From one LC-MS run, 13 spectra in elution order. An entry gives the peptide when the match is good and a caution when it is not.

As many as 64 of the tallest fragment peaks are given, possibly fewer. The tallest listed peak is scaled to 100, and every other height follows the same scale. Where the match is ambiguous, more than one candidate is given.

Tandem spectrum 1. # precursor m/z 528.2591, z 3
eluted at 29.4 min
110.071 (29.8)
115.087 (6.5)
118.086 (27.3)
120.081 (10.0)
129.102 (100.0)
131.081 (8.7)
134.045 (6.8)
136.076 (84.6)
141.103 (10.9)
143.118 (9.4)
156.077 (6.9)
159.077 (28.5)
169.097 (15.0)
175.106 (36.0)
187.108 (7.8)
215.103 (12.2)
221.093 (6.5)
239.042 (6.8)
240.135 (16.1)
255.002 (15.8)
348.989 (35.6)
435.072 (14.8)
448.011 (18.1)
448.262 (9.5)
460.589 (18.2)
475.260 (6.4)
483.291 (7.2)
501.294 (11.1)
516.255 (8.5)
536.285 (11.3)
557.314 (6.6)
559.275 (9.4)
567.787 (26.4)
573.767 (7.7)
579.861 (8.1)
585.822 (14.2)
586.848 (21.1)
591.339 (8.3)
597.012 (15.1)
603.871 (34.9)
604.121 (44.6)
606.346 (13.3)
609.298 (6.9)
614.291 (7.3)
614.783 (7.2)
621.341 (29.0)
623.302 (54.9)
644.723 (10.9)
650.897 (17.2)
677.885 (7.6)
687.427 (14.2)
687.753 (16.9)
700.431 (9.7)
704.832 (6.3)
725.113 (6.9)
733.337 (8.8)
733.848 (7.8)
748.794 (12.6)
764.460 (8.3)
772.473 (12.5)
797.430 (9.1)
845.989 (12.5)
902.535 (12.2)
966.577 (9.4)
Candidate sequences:
  VDADKHHSLGGQYGV: 90%
Modifications: none
Monoisotopic mass: 1581.7536 Da
Assigned peaks: 110.071 (immonium H) | 118.086 (y1) | 136.076 (immonium Y) | 175.106 (y2) | 187.108 (a2) | 215.103 (b2) | 559.275 (b11++) | 614.291 (b12-H2O++) | 614.783 (b12-NH3++) | 623.302 (b12++) | 704.832 (b13++) | 733.337 (b14++) | 733.848 (y14-NH3++)

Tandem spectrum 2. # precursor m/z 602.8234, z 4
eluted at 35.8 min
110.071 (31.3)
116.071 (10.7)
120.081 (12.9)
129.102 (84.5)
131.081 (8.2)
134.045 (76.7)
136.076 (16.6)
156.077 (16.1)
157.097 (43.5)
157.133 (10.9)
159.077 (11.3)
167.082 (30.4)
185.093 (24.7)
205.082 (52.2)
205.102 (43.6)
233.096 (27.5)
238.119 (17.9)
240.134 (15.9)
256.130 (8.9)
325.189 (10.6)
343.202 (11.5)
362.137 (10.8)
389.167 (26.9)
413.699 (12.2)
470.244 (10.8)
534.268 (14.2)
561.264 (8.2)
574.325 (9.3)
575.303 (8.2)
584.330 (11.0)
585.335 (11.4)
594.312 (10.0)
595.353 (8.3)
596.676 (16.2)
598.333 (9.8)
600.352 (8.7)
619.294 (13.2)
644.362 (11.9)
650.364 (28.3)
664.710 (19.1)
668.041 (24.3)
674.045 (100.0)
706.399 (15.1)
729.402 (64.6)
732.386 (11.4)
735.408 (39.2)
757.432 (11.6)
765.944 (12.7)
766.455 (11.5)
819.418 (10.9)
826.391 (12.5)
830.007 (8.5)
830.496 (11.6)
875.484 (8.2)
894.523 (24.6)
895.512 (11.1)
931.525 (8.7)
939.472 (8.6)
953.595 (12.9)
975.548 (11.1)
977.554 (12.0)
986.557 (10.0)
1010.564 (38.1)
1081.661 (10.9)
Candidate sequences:
  TMEKAGAHLQGGAKRVIISAPSAD: 99%
Modifications: none
Monoisotopic mass: 2407.2642 Da
Assigned peaks: 110.071 (immonium H) | 131.081 (internal-SA-CO) | 134.045 (y1) | 157.097 (internal-PS-CO) | 159.077 (internal-SA) | 167.082 (internal-PS-H2O) | 185.093 (internal-PS) | 205.082 (y2) | 205.102 (a2) | 233.096 (b2) | 238.119 (internal-SAP-H2O) | 256.130 (internal-SAP) | 362.137 (b3) | 389.167 (y4) | 413.699 (b8++) | 470.244 (b9++) | 534.268 (b10++) | 561.264 (b5) | 650.364 (b19+++) | 674.045 (b20+++) | 706.399 (b21+++) | 735.408 (y15++) | 826.391 (b8) | 931.525 (b18++) | 939.472 (b9) | 1010.564 (b20++)

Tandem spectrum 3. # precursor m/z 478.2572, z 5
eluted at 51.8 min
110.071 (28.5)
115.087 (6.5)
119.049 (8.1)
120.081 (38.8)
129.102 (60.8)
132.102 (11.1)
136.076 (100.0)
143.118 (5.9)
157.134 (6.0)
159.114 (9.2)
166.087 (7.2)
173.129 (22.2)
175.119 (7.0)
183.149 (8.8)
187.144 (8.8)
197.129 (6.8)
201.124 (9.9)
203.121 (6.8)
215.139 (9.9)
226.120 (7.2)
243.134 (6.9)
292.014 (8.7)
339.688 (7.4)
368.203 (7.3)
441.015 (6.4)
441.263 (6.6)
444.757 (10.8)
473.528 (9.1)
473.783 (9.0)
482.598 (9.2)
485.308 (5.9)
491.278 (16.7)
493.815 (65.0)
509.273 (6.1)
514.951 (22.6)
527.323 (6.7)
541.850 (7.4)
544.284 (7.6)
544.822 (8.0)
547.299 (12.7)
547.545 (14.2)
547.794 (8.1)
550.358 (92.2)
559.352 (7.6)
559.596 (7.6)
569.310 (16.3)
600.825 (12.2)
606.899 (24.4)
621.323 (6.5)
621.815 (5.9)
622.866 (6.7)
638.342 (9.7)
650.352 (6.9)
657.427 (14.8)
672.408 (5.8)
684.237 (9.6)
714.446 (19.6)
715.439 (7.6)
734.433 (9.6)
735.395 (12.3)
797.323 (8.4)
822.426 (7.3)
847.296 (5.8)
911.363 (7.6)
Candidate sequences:
  YDDAHNMLNTLISQKKLRAR: 90%
Modifications: none
Monoisotopic mass: 2386.2539 Da
Assigned peaks: 110.071 (immonium H) | 136.076 (immonium Y) | 175.119 (y1) | 493.815 (y8++) | 550.358 (y9++) | 606.899 (y10++) | 657.427 (y11++) | 714.446 (y12++)

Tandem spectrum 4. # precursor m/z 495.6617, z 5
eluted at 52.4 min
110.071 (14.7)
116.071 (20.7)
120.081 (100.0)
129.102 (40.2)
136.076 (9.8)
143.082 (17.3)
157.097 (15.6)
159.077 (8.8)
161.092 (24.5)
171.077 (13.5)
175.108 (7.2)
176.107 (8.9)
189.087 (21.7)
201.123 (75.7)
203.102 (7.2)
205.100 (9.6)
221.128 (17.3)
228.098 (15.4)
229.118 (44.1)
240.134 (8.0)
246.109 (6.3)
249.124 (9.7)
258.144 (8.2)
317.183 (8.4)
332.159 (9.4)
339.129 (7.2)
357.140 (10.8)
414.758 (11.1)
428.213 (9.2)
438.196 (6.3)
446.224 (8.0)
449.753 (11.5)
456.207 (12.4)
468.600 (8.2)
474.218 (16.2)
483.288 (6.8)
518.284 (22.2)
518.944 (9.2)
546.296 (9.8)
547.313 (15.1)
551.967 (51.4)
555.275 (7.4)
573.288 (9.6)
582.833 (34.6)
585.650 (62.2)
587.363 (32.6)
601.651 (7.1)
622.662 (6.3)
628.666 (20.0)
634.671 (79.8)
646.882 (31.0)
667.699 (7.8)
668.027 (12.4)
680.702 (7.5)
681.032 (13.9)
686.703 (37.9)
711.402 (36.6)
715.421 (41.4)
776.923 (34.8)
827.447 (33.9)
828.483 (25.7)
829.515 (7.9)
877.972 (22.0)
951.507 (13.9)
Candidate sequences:
  VESTGVFTTMEKAGAHLQGGAKRV: 99%
Modifications: none
Monoisotopic mass: 2473.2747 Da
Assigned peaks: 110.071 (immonium H) | 120.081 (immonium F) | 129.102 (internal-GV-CO) | 157.097 (internal-GV) | 159.077 (internal-TG) | 161.092 (internal-ST-CO) | 171.077 (internal-ST-H2O) | 175.108 (internal-TT-CO) | 189.087 (internal-ST) | 201.123 (a2) | 203.102 (internal-TT) | 221.128 (internal-FT-CO) | 228.098 (internal-STG-H2O) | 229.118 (b2) | 240.134 (internal-EK-H2O) | 246.109 (internal-STG) | 249.124 (internal-FT) | 258.144 (internal-EK) | 414.758 (y8++) | 446.224 (a5) | 456.207 (b5-H2O) | 474.218 (b5) | 483.288 (y9++) | 518.284 (y15+++) | 547.313 (y11++) | 551.967 (y16+++) | 555.275 (b6-H2O) | 573.288 (b6) | 582.833 (y12++) | 585.650 (y17+++) | 587.363 (y6) | 634.671 (y18+++) | 646.882 (y13++) | 667.699 (y19+++) | 686.703 (y20+++) | 711.402 (y14++) | 715.421 (y7) | 776.923 (y15++) | 827.447 (y16++) | 877.972 (y17++) | 951.507 (y18++)

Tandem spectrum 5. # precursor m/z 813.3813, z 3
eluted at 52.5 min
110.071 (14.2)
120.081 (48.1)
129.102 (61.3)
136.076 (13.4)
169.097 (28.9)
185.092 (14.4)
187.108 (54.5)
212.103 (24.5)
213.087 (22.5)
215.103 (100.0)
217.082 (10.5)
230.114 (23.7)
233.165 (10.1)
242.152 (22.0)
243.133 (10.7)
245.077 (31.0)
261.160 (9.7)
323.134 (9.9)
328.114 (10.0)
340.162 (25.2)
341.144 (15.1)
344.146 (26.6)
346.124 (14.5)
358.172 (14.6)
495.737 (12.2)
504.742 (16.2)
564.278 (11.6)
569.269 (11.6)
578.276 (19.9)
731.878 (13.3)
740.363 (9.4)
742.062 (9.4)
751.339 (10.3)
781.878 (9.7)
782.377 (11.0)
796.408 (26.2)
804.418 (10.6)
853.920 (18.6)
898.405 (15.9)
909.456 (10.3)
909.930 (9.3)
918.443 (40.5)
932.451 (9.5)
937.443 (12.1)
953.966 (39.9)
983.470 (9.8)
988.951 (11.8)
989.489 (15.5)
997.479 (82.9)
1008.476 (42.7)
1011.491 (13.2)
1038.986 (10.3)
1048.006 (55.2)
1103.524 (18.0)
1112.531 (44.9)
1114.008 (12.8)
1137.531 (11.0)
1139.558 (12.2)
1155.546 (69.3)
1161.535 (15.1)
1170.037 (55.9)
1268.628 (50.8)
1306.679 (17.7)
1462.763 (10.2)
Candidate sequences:
  VDETSAEDEGVSQRKFLDGNEL: 90%
Modifications: none
Monoisotopic mass: 2437.1245 Da
Assigned peaks: 120.081 (immonium F) | 187.108 (a2) | 215.103 (b2) | 217.082 (internal-DE-CO) | 233.165 (internal-FL-CO) | 243.133 (y2-H2O) | 245.077 (internal-DE) | 261.160 (internal-FL) | 328.114 (internal-DET-H2O) | 344.146 (b3) | 346.124 (internal-DET) | 796.408 (y14++) | 853.920 (y15++) | 909.930 (y16-NH3++) | 918.443 (y16++) | 937.443 (b17-H2O++) | 953.966 (y17++) | 997.479 (y18++) | 1038.986 (y19-H2O++) | 1048.006 (y19++) | 1103.524 (y20-H2O++) | 1112.531 (y20++) | 1161.535 (y21-NH3++) | 1170.037 (y21++) | 1306.679 (y11) | 1462.763 (y13)

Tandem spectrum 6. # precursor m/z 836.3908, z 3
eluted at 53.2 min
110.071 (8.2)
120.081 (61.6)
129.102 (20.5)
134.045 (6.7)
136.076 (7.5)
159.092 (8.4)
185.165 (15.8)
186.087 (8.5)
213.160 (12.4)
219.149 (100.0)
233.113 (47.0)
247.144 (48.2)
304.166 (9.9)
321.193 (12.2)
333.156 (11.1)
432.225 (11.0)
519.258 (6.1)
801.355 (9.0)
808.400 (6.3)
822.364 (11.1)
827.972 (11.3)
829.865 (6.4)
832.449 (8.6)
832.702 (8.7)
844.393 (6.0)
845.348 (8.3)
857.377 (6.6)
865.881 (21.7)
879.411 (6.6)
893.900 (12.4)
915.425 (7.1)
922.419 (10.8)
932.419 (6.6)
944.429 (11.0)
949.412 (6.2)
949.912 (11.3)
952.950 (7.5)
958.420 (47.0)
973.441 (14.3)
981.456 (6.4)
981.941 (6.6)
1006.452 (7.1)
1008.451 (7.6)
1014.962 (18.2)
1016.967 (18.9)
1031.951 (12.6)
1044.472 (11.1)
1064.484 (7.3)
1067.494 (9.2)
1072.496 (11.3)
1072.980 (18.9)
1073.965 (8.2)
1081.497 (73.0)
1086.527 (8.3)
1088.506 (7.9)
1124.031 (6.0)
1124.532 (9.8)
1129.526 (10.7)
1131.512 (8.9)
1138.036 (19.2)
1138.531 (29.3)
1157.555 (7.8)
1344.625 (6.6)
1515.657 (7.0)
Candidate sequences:
  VFGQSGAGNNWAKGHYTEGAELVD: 90%
Modifications: none
Monoisotopic mass: 2506.1513 Da
Assigned peaks: 110.071 (immonium H) | 120.081 (immonium F) | 134.045 (y1) | 136.076 (immonium Y) | 159.092 (immonium W) | 185.165 (internal-LV-CO) | 186.087 (internal-GQ) | 213.160 (internal-LV) | 219.149 (a2) | 233.113 (y2) | 247.144 (b2) | 304.166 (b3) | 333.156 (internal-FGQ) | 432.225 (b4) | 519.258 (b5) | 801.355 (b9-NH3) | 879.411 (b17-H2O++) | 893.900 (y16-NH3++) | 922.419 (y17-NH3++) | 932.419 (b10) | 944.429 (b18-NH3++) | 981.456 (b19++) | 1008.451 (b20-NH3++) | 1016.967 (b20++) | 1072.496 (b21-H2O++) | 1072.980 (b21-NH3++) | 1081.497 (b21++) | 1129.526 (b22-NH3++) | 1138.036 (b22++) | 1138.531 (b22++ iso1)

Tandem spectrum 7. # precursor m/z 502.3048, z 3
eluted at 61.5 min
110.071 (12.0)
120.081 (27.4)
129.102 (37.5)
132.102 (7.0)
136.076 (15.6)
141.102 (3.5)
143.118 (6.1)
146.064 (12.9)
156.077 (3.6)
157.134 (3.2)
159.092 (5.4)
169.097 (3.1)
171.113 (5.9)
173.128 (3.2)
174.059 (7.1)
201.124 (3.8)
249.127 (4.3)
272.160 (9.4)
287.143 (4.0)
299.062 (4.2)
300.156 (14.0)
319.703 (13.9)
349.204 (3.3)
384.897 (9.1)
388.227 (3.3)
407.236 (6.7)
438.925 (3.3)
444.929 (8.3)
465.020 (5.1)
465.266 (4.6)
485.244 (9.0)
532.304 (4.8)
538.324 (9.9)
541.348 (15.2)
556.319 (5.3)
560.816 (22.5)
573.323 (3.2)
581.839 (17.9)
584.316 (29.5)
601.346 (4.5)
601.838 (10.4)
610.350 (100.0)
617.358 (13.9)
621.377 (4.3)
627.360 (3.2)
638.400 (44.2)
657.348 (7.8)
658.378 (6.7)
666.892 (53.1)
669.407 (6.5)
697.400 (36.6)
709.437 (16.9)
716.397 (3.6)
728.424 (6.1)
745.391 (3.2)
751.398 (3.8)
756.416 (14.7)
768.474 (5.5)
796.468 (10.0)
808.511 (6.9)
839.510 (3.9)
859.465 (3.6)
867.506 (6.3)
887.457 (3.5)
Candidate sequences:
  RGDGVVLVAPPLRVG: 90%
Modifications: none
Monoisotopic mass: 1503.8885 Da
Assigned peaks: 156.077 (b3-H2O++) | 319.703 (y6++) | 349.204 (b7++) | 485.244 (b5) | 541.348 (y5) | 556.319 (a6) | 584.316 (b6) | 621.377 (y6-NH3) | 638.400 (y6) | 669.407 (a7) | 697.400 (b7) | 709.437 (y7) | 768.474 (a8) | 796.468 (b8) | 808.511 (y8) | 839.510 (a9) | 867.506 (b9)

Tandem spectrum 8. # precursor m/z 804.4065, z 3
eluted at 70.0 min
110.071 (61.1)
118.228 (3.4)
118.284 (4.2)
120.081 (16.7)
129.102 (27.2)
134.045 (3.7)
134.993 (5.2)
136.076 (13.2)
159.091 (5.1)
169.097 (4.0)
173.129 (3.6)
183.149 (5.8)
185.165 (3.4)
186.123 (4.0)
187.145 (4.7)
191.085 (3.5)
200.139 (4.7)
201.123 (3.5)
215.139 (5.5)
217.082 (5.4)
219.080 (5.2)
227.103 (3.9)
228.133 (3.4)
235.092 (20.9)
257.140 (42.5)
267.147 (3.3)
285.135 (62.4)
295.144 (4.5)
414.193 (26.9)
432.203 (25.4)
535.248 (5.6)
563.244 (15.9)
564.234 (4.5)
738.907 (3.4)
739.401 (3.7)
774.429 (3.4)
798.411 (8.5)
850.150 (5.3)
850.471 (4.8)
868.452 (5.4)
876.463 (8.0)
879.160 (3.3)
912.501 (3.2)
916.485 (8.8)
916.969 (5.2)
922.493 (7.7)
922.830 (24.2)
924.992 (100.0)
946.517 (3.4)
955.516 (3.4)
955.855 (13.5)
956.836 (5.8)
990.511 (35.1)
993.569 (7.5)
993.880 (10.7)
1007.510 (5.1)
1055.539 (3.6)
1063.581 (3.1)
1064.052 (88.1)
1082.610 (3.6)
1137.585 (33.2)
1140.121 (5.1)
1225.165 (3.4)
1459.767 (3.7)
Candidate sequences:
  HFFMPGFAPLTSRGSQQYRAL: 90%
Modifications: none
Monoisotopic mass: 2410.2005 Da
Assigned peaks: 110.071 (immonium H) | 120.081 (immonium F) | 136.076 (immonium Y) | 169.097 (internal-AP) | 187.145 (internal-LT-CO) | 215.139 (internal-LT) | 257.140 (a2) | 267.147 (internal-FF-CO) | 285.135 (b2) | 295.144 (internal-FF) | 414.193 (b3-H2O) | 432.203 (b3) | 535.248 (a4) | 563.244 (b4) | 738.907 (y13++) | 774.429 (y14++) | 798.411 (precursor-H2O+++) | 876.463 (y16++) | 916.485 (y17-NH3++) | 924.992 (y17++) | 990.511 (y18++) | 1055.539 (y19-NH3++) | 1064.052 (y19++) | 1137.585 (y20++) | 1459.767 (y13-NH3)

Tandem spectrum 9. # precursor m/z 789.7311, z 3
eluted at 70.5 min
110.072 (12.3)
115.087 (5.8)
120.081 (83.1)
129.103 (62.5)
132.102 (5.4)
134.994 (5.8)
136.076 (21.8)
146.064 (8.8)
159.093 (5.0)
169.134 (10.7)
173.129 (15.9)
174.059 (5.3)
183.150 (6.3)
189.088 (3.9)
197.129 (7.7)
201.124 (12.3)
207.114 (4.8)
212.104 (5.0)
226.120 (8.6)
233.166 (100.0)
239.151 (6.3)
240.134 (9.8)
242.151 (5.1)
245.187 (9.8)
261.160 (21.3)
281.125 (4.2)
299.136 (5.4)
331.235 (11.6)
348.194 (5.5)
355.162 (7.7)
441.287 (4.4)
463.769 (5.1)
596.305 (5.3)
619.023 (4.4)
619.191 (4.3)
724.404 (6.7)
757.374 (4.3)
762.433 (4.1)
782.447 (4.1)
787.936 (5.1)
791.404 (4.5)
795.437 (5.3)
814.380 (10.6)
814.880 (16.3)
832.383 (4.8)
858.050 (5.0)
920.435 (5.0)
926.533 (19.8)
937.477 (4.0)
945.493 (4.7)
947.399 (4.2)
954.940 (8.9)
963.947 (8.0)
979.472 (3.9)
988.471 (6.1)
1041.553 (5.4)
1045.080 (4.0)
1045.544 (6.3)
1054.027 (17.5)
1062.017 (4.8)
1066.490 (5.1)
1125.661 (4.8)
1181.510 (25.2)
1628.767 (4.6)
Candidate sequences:
  FISFDTDRSGTVDPQELQKAL: 90%
Modifications: none
Monoisotopic mass: 2366.1754 Da
Assigned peaks: 120.081 (immonium F) | 132.102 (y1) | 233.166 (a2) | 261.160 (b2) | 331.235 (y3) | 348.194 (b3) | 355.162 (internal-PQE) | 463.769 (y8++) | 596.305 (internal-PQELQ) | 724.404 (internal-PQELQK) | 926.533 (y8) | 1041.553 (y9) | 1054.027 (y19++)

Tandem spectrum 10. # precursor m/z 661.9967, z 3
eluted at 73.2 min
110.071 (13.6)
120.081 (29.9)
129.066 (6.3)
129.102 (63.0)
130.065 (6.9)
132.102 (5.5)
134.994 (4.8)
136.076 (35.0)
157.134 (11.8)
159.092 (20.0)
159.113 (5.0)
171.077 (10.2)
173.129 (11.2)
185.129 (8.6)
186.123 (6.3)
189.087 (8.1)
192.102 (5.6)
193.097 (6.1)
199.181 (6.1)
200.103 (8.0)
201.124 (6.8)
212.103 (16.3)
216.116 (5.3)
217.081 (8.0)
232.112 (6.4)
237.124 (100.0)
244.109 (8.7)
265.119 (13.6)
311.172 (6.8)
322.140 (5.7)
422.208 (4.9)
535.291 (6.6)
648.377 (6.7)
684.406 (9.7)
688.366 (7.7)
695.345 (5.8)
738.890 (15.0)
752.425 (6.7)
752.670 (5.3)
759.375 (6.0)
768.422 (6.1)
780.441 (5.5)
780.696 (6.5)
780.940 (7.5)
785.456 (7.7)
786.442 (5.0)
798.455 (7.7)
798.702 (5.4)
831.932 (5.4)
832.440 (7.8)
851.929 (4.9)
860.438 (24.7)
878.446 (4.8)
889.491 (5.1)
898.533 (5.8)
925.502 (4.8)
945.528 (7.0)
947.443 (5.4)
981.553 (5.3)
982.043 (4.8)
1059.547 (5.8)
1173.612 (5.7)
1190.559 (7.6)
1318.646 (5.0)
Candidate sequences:
  TYGWTANMERIMKAQAL: 90%
Modifications: none
Monoisotopic mass: 1982.9706 Da
Assigned peaks: 132.102 (y1) | 136.076 (immonium Y) | 159.092 (immonium W) | 185.129 (y2-H2O) | 237.124 (a2) | 265.119 (b2) | 322.140 (b3) | 688.366 (y12++) | 738.890 (y13++) | 831.932 (y14++) | 832.440 (y14++ iso1) | 851.929 (y15-NH3++) | 860.438 (y15++) | 1173.612 (y10-NH3)

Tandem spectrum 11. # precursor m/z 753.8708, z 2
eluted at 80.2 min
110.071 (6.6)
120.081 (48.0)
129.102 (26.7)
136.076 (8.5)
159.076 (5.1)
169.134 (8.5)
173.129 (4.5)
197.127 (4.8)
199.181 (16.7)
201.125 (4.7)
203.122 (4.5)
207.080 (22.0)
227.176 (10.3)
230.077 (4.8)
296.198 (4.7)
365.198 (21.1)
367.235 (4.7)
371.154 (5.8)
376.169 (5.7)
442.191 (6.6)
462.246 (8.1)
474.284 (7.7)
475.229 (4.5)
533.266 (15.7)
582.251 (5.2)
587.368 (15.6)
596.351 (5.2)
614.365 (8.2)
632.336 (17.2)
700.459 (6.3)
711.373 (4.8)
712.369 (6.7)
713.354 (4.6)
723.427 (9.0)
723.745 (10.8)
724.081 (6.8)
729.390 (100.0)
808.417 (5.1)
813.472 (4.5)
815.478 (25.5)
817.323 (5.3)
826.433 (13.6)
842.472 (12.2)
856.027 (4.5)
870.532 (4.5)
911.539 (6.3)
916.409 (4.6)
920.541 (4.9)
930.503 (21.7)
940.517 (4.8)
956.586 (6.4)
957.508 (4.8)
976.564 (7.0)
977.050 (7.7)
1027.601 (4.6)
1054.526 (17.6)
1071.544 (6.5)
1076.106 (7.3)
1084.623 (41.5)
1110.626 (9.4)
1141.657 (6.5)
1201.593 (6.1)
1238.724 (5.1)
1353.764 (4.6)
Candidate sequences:
  IISAPSADAPMFVMG: 90%
Modifications: none
Monoisotopic mass: 1505.7258 Da
Assigned peaks: 120.081 (immonium F) | 199.181 (a2) | 207.080 (y2) | 227.176 (b2) | 296.198 (b3-H2O) | 367.235 (b4-H2O) | 371.154 (internal-PSAD) | 376.169 (internal-PMF) | 442.191 (internal-PSADA) | 808.417 (b9-H2O) | 826.433 (b9) | 1054.526 (b11) | 1201.593 (b12)

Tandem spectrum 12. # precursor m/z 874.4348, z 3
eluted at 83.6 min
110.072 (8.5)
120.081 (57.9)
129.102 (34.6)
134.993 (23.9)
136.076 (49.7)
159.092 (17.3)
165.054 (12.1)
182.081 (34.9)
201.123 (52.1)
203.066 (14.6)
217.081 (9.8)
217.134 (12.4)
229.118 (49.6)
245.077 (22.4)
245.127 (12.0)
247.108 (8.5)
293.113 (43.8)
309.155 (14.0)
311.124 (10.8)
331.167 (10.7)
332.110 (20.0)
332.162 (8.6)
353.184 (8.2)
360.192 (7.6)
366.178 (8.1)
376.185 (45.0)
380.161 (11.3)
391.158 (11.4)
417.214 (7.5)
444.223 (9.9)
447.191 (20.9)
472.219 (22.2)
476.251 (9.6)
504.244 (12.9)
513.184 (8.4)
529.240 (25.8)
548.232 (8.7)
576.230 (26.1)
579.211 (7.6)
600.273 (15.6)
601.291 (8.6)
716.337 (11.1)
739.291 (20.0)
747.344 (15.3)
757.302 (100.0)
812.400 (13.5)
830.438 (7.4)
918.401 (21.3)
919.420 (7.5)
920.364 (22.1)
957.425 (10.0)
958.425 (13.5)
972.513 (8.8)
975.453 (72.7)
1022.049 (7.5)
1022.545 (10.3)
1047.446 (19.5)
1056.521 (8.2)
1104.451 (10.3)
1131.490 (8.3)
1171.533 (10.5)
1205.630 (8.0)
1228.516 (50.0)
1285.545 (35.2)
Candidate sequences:
  YSFIKGDTSGDYRKVLLVLCGGDD: 60%
Assigned peaks: 120.081 (immonium F) | 136.076 (immonium Y) | 380.161 (b3-H2O) | 579.211 (y6) | 972.513 (b17++) | 1022.049 (b18++) | 1022.545 (b18++ iso1) | 1171.533 (b11)

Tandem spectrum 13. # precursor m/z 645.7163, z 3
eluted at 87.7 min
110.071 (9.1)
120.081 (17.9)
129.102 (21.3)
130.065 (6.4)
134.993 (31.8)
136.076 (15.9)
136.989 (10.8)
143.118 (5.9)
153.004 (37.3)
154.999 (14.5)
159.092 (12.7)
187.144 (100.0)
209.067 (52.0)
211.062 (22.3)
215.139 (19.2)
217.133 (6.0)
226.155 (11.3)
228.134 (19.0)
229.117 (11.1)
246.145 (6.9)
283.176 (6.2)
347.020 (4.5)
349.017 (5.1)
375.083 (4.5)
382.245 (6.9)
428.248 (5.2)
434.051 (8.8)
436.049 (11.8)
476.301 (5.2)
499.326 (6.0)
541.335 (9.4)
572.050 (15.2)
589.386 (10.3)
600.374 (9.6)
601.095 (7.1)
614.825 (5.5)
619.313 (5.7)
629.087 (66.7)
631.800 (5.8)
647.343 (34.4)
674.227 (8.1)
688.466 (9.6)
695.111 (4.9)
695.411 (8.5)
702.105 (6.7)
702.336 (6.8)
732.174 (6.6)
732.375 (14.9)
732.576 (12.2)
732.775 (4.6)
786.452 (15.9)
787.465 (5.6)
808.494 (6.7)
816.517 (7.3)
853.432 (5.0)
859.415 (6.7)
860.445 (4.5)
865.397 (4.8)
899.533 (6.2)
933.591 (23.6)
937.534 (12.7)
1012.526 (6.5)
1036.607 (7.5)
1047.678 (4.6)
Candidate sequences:
  GEKLLPGIEVLWTGPKVV: 90%
Modifications: none
Monoisotopic mass: 1934.1241 Da
Assigned peaks: 159.092 (immonium W) | 428.248 (b4) | 499.326 (y5) | 541.335 (b5) | 600.374 (y6) | 695.411 (b7) | 786.452 (y7) | 808.494 (b8) | 899.533 (y8) | 937.534 (b9) | 1036.607 (b10)

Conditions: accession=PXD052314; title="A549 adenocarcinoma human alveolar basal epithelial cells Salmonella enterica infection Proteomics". Organisms in this study: Escherichia coli and Homo sapiens. Digestion enzyme: none used. The instrument in this experiment was Orbitrap Exploris 480; ions were fragmented by HCD.